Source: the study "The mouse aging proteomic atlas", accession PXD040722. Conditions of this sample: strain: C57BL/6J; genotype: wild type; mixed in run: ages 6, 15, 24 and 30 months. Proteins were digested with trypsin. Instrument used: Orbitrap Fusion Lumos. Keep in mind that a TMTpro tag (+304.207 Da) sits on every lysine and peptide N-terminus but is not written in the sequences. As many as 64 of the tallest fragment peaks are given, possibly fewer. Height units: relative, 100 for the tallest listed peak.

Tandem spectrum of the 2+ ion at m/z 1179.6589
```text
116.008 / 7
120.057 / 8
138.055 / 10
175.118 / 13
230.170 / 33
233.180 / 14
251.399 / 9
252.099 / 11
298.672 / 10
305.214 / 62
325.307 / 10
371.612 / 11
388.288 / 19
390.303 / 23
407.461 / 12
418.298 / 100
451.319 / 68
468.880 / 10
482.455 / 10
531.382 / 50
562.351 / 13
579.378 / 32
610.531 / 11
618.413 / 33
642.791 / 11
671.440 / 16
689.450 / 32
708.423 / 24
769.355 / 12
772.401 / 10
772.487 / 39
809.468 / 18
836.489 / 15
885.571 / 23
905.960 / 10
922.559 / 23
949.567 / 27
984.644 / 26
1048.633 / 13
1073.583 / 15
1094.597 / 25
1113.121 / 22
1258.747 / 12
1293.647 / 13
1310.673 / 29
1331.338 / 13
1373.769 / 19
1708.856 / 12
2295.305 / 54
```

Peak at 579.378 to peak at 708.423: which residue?
Gap of 129.045 observed, consistent with residue mass 129.043 for glutamate (E).

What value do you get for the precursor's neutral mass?
2357.303 Da, from (m/z − 1.00728) × 2.

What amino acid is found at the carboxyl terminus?
Lysine (K).

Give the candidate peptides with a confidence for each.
{"LLSAM(ox)LVSEGDLTEQK": "high, 99%"}

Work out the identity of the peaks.
y1+	451.319
y2+	579.378
y3+	708.423
y4+	809.468
y5+	922.559
y7+	1094.597
y9+	1310.673
b1+	418.298
b2+	531.382
b3+	618.413
b4+	689.450
b5+	836.489
b6+	949.567
b7+	1048.633
y2-NH3+	562.351
y9-NH3+	1293.647
y14-NH3++	905.960
b4-H2O+	671.440
b5-CH4SO+	772.487
b6-CH4SO+	885.571
b7-CH4SO+	984.644
a1+	390.303
tag ion	305.214

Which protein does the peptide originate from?
Sister chromatid cohesion protein PDS5 homolog A (Pds5a, Q6A026), residues 862 to 877.

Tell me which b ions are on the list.
b1, b2, b3, b4, b5, b6 and b7.

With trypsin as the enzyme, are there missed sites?
No site was missed.

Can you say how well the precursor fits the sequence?
The mass error is +1.0 ppm, as the calculated m/z is 1179.6577.